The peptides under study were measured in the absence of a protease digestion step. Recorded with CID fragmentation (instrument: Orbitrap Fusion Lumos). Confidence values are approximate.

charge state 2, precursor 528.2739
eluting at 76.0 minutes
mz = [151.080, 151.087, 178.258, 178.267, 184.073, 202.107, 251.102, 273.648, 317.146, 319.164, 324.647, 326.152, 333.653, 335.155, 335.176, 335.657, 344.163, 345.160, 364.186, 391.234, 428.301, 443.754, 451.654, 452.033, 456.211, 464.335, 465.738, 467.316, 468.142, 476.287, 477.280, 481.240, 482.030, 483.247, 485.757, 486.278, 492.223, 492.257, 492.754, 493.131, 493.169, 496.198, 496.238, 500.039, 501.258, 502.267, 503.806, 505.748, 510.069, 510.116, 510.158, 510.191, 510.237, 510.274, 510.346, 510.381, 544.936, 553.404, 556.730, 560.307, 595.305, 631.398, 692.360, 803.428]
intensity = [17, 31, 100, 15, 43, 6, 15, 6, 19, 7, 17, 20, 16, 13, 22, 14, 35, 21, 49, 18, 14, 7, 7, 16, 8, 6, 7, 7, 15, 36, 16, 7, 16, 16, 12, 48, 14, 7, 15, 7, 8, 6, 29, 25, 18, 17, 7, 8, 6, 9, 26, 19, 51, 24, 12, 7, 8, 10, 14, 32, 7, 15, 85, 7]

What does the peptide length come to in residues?
10 residues in total.

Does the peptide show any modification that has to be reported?
Modifications to report: none.

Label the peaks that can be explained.
- 251.102: b2
- 364.186: b3
- 496.238: y5
- 560.307: b5
- 595.305: y6
- 692.360: y7
- 803.428: b8

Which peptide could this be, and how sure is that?
- SYLPVGSVSF (0.98)

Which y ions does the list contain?
y5, y6 and y7.

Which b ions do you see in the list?
b2, b3, b5 and b8.

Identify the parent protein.
Dedicator of cytokinesis protein 8 (DOCK8, Q8NF50), residues 1683 to 1692.

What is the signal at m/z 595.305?
m/z 595.305 = y6; the last 6 residues (VGSVSF), charge 1+.